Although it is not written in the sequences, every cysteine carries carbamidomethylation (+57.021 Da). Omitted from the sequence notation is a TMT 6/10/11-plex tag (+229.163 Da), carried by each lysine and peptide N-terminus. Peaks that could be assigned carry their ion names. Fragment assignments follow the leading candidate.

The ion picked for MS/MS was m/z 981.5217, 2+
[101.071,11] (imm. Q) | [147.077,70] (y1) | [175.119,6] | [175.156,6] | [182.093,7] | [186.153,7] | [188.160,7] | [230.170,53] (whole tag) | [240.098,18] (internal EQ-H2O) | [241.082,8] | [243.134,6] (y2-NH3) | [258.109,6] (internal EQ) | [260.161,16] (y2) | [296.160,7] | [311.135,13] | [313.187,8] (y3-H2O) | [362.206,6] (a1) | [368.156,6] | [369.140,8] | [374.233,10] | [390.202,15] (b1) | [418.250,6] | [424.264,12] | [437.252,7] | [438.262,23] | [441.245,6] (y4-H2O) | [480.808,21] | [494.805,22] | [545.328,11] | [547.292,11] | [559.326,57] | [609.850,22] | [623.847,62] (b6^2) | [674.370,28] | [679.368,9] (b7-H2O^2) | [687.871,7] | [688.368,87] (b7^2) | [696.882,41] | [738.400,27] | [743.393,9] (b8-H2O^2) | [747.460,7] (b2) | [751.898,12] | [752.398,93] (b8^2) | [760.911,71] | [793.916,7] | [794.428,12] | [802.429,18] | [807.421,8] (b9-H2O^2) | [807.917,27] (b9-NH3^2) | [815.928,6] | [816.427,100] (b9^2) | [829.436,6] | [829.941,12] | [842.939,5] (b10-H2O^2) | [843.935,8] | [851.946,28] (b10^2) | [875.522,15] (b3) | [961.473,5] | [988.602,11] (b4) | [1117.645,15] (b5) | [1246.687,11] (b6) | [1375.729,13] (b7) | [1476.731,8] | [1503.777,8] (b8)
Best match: CKQLEEEQQALQ
Assignment confidence: 99%
Chemical formula: C77[13C]8H142N20[15N]2O28S | Bond coverage: 11 of 11 | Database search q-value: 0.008 | Neutral mass: 1961.029 Da | Specificity: one end was not made by the enzyme

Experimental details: The biological source of the sample is Mus musculus. Conditions of this sample: strain: C57BL/6 background; material: tibialis anterior muscle; health: mixed: healthy and Duchenne muscular dystrophy models; time: 16 weeks of age; multiplexed genotypes: wild type, mdx, mdx52 (3 mice each); fraction: IEF fraction 35. The digestion used trypsin. The peptide ions were fragmented by HCD; the mass spectrometer was Q Exactive.